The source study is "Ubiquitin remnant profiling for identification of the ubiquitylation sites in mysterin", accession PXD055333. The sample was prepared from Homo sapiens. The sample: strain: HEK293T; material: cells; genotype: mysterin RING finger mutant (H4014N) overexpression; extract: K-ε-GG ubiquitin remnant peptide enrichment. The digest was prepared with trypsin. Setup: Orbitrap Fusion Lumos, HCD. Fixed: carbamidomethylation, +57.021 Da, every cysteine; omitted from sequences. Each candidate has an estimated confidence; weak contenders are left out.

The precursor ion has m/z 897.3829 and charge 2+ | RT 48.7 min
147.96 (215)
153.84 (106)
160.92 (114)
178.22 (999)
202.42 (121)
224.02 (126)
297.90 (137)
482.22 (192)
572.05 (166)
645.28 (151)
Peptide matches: {"TSEMNTDK(+114.04)QYFCR": 0.60}
Precursor neutral mass: 1792.751 Da
Marked peaks: y3 (482.22); y4 (645.28)